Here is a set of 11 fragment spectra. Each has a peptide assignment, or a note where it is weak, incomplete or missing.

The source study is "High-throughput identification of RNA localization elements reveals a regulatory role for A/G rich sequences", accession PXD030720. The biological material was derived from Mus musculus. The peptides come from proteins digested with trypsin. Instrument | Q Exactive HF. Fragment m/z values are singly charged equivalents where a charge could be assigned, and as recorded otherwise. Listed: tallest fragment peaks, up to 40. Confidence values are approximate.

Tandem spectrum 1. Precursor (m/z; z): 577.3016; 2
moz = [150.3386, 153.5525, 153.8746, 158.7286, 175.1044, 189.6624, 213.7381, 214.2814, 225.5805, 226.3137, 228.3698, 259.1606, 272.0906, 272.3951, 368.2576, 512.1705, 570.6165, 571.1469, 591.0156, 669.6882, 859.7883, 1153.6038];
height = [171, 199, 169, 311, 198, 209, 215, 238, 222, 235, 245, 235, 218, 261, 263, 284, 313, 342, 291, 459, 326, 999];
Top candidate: unknown

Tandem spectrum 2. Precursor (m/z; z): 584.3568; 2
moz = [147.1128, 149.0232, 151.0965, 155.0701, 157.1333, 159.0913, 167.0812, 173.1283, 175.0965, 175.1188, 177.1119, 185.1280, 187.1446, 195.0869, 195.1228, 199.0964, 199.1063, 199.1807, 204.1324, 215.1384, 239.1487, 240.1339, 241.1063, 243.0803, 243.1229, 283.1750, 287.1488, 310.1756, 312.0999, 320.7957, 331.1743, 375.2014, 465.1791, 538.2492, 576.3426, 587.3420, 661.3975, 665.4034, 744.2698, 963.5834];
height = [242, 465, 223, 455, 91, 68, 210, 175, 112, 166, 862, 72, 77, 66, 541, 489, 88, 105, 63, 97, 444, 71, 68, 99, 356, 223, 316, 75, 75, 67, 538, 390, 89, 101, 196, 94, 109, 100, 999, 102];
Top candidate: none found

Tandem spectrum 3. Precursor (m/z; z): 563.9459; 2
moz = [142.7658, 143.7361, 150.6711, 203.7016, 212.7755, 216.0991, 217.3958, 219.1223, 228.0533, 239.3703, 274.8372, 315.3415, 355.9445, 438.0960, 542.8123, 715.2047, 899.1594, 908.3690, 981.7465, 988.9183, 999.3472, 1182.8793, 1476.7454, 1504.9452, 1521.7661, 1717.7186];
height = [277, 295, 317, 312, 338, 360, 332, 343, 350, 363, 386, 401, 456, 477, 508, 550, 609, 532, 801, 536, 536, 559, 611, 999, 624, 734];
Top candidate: unassigned

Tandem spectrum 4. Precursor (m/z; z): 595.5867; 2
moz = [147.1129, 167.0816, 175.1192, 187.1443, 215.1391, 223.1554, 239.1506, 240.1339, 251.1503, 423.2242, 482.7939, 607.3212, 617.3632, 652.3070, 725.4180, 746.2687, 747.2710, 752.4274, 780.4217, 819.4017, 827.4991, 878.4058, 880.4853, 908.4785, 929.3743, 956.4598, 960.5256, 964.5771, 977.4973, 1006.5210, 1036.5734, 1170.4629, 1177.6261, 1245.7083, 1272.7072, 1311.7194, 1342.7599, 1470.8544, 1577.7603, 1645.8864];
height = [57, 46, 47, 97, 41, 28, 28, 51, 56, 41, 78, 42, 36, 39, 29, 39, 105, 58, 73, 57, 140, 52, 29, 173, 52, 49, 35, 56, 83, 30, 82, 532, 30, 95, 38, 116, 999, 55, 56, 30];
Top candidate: no peptide assigned

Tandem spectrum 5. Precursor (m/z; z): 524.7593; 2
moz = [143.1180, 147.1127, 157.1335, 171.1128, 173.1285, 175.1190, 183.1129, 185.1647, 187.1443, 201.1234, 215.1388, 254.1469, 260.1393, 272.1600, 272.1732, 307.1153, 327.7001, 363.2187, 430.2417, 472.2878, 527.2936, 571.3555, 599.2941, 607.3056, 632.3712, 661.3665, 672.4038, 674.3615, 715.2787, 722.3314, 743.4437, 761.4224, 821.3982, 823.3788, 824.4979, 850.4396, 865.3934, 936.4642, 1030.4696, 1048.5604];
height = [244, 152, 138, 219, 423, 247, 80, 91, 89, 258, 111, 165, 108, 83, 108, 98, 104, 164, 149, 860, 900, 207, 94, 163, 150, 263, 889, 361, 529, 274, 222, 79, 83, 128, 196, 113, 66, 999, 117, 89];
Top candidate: no reliable match

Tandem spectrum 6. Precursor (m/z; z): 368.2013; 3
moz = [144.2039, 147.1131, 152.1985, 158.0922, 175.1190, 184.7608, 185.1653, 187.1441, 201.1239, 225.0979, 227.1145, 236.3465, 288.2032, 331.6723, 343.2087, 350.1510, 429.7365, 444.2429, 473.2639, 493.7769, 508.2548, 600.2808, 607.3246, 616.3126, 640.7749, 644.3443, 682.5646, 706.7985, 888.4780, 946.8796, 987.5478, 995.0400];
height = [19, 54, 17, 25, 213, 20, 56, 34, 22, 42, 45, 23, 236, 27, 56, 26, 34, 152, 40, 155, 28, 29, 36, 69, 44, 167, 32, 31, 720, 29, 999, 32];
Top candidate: none found

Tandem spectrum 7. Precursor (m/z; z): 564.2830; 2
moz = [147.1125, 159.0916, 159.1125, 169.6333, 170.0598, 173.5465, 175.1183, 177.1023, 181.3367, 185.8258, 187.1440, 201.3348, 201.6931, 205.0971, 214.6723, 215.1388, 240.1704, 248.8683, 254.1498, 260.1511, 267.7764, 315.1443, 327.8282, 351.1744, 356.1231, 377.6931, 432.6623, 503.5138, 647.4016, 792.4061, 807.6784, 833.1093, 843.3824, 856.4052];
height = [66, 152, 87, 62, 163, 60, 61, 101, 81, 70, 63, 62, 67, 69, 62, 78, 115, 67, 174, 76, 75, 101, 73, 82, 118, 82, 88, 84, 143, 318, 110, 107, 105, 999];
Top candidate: unknown

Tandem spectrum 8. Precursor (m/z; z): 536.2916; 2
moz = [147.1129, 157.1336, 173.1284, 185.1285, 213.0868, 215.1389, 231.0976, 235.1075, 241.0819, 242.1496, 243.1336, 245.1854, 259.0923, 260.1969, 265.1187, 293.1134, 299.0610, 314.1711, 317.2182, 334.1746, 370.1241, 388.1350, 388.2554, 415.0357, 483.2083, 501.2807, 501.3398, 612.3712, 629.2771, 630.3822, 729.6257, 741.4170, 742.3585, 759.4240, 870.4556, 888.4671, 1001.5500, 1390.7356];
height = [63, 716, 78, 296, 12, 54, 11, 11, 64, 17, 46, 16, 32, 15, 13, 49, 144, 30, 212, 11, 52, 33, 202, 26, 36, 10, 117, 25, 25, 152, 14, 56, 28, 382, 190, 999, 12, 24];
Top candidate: none found

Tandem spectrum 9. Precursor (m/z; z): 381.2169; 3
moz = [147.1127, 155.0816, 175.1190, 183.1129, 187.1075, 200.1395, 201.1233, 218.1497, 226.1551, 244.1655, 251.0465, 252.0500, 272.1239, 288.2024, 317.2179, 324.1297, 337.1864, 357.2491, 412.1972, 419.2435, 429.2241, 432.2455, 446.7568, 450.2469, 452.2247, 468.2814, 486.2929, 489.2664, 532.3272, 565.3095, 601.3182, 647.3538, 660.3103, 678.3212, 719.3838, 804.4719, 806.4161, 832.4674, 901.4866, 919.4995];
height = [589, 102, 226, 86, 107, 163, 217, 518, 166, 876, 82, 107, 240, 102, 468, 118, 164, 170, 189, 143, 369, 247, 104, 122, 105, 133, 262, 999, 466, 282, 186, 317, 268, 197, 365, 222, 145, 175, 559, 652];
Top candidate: no peptide assigned

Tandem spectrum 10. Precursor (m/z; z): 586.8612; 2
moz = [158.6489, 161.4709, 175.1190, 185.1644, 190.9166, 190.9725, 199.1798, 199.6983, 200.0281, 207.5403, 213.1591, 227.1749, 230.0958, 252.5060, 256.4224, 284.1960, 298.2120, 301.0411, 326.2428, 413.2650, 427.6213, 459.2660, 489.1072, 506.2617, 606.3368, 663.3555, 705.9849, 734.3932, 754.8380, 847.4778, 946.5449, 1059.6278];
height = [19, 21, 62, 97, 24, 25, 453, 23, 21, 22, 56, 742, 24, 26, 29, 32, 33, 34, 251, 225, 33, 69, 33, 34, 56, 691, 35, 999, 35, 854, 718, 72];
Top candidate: no peptide assigned

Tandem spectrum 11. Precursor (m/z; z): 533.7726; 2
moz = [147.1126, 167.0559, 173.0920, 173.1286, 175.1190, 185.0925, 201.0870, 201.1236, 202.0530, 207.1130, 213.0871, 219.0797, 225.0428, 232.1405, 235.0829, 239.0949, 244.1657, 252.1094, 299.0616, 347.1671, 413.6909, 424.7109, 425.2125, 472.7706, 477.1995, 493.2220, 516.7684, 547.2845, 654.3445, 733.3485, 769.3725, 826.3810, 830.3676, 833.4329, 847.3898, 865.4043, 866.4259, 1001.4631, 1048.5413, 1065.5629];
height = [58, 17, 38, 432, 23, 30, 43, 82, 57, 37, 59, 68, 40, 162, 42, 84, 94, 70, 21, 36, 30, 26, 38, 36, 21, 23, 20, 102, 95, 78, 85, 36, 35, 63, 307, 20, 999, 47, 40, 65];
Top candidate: SLPDTYKDK (prob. 45%)
Fragment annotation: 147.1126 -> y1+; 173.1286 -> a2+; 185.0925 -> int(PD-CO); 201.1236 -> b2+; 213.0871 -> int(PD); 424.7109 -> y7-H2O++; 477.1995 -> int(PDTY); 654.3445 -> y5+; 769.3725 -> y6+; 866.4259 -> y7+